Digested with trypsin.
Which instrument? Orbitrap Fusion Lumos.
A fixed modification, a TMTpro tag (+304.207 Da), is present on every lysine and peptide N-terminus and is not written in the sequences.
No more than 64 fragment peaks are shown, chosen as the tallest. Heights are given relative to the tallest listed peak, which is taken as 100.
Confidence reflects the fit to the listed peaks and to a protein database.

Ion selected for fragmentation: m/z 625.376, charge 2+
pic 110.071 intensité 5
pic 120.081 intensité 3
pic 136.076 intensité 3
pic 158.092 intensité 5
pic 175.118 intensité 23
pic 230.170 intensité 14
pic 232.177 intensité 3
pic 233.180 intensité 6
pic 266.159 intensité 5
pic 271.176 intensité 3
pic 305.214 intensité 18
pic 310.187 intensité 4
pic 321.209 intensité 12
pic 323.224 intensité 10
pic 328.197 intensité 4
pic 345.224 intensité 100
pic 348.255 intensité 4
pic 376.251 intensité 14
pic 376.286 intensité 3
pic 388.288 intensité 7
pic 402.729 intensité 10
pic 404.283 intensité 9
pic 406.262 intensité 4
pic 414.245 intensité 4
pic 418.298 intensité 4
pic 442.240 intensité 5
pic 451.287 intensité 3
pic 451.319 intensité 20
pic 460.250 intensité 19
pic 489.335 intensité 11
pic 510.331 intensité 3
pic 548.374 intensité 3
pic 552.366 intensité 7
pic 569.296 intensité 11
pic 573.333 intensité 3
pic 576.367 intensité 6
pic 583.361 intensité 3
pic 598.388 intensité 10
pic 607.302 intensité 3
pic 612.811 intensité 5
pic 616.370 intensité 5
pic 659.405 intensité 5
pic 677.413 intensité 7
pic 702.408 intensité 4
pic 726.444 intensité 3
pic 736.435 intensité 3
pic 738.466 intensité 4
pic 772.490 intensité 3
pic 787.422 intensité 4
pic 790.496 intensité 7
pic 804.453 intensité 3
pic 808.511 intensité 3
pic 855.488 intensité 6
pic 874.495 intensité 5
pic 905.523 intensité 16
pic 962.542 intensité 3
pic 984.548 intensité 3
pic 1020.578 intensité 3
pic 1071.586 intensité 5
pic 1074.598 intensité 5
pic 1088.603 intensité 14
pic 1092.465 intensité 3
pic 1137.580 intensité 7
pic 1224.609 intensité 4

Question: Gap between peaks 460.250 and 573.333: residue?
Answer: The gap is 113.083, which matches leucine or isoleucine (L/I), residue mass 113.084.

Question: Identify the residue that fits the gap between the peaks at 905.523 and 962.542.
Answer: The step is 57.019; glycine (G) has residue mass 57.021 and matches it.

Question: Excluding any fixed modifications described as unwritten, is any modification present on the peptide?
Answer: Yes. To report: deamidation on N6.

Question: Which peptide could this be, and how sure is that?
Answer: AISTLN(deam)GLR [0.99]

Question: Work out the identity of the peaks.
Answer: 158.09 -> y1-NH3, 175.12 -> y1, 271.18 -> y2-NH3, 305.21 -> tag ion, 328.20 -> y3-NH3, 345.22 -> y3, 348.26 -> a1, 376.25 -> b1, 442.24 -> y4-H2O, 460.25 -> y4, 489.34 -> b2, 548.37 -> a3, 573.33 -> y5, 576.37 -> b3, 616.37 -> p-H2O^2+, 659.41 -> b4-H2O, 677.41 -> b4, 772.49 -> b5-H2O, 790.50 -> b5, 874.50 -> y8, 905.52 -> b6, 962.54 -> b7

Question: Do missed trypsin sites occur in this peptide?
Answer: It has none.

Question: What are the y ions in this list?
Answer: y1, y3, y4, y5 and y8.